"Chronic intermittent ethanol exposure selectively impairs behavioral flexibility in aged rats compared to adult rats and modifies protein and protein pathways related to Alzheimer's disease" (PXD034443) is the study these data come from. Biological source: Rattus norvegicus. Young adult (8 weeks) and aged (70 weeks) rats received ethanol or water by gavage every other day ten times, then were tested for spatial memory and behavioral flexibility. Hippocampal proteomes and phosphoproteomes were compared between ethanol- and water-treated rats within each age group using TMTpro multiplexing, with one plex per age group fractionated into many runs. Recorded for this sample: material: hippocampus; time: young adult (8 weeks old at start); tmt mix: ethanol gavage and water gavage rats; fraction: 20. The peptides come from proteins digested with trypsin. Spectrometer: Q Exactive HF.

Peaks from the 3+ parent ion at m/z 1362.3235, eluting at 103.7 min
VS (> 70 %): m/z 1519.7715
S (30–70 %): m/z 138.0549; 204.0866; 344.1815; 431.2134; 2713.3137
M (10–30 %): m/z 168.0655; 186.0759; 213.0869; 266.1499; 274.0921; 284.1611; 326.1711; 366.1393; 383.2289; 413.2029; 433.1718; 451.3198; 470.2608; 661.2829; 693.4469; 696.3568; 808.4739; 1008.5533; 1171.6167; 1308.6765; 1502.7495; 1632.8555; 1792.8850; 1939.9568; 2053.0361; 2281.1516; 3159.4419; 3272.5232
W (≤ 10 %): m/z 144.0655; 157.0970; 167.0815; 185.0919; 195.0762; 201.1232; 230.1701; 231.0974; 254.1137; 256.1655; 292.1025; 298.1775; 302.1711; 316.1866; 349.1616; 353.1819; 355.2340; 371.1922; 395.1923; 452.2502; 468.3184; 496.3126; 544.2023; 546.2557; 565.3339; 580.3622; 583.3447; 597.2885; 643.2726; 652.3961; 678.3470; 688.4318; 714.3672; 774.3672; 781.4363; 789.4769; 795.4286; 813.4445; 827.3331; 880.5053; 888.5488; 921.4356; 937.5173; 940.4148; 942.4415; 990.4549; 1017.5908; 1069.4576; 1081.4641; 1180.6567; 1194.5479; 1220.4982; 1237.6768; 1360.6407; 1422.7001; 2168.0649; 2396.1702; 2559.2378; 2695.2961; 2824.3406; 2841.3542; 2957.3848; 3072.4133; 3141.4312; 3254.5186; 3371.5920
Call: (ac)-STLSPSVVISDDEPGYDLDLFC(cam)IPNHYAEDLEK(tmtpro) (very high)
Theoretical neutral mass: 4083.9472 Da
Explained intensity: 71%
Cleavages seen: 26 of 32
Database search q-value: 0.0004
From protein: Hypoxanthine-guanine phosphoribosyltransferase (Hprt1, P27605)
Residues: 2-34
Neutral mass: 4083.949 Da
Residues the ladder does not order: S1-T2, P5-V7, D12-E13, P14-G15, P24-N25
Fragment assignments: y10 (1519.7715); y20 (2713.3137); b4 (431.2134); b3 (344.1815); internal PSVV (383.2289); internal PSV (284.1611); y3 (693.4469); y6 (1008.5533); y7 (1171.6167); internal PGYDLD (661.2829); y24 (3159.4419); y1 (451.3198); b3-18 (326.1711); y14 (2053.0361); y8 (1308.6765); b2-18 (213.0869); b7-18 (696.3568); internal PSV-18 (266.1499); y13 (1939.9568); y16 (2281.1516); y11 (1632.8555); y12 (1792.8850); y4 (808.4739); internal PGYD (433.1718); y10-17 (1502.7495); y25 (3272.5232); b4-18 (413.2029); y5 (937.5173); y2 (580.3622); y21-18 (2824.3406); y20-18 (2695.2961); y22 (2957.3848); a3 (316.1866); internal PSVVI (496.3126); y17 (2396.1702); internal SP (185.0919); y15 (2168.0649); b6-18 (597.2885); internal TLS (302.1711); internal PSVVIS (583.3447); y26 (3371.5920); internal LS (201.1232); internal SP-18 (167.0815); b2 (231.0974); y23 (3072.4133); internal LSP (298.1775); internal PGYDL (546.2557); y24-18 (3141.4312); internal SPSV (371.1922); y25-18 (3254.5186); y18 (2559.2378); b8-18 (795.4286); b7 (714.3672); internal SP-28 (157.0970); internal PNH (349.1616)